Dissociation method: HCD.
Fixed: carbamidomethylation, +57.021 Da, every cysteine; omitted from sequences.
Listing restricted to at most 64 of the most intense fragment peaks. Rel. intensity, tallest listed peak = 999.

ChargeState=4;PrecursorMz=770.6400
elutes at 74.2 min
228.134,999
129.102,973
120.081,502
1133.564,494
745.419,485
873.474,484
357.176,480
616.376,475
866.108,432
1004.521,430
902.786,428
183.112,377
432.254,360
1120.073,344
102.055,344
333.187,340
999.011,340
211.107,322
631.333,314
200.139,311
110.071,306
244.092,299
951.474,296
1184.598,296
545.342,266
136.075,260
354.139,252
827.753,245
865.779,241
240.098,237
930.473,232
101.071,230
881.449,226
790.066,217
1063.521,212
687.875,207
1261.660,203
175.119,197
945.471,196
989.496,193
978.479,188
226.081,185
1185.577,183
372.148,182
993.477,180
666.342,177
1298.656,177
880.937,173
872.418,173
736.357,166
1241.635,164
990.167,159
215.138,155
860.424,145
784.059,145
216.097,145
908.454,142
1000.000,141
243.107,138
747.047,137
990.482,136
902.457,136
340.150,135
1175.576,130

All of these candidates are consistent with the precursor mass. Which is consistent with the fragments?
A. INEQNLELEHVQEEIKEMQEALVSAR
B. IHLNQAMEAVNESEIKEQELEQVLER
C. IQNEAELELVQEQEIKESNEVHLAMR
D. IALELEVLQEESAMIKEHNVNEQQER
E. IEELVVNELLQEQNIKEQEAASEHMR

A, that is, INEQNLELEHVQEEIKEMQEALVSAR. Matched fragment ions of the b and y series: 30 for A, 2 for B, 4 for C, 2 for D and 3 for E.

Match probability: 0.99
Labelled peaks: 175.119: y1 +R, 333.187: y3 +SA, 432.254: y4 +V, 545.342: y5 +L, 616.376: y6 +A, 745.419: y7 +E, 873.474: y8 +Q, 1004.521: y9 +M, 1133.564: y10 +E, 1261.660: y11 +K, 631.333: y11(2+), 687.875: y12(2+) +I, 880.937: y15(2+) +QEE, 930.473: y16(2+) +V, 999.011: y17(2+) +H, 666.342: y17(3+), 1063.521: y18(2+) +E, 1120.073: y19(2+) +L, 747.047: y19(3+), 1184.598: y20(2+) +E, 790.066: y20(3+), 827.753: y21(3+) +L, 865.779: y22(3+) +N, 908.454: y23(3+) +Q, 951.474: y24(3+) +E, 989.496: y25(3+) +N, 228.134: b2 +IN, 357.176: b3 +E, 736.357: b18(3+), 945.471: b24(3+), 872.418: y15-NH3(2+), 990.482: y17-NH3(2+), 1175.576: y20-H2O(2+), 211.107: b2-NH3, 340.150: b3-NH3, 200.139: a2, 216.097: int. NE-CO, 226.081: int. NE-H2O, 243.107: int. QN, 244.092: int. NE, 354.139: int. NEQ-H2O, 372.148: int. NEQ, 101.071: Imm-Q, 102.055: Imm-E, 110.071: Imm-H, 866.108: y22(3+) iso1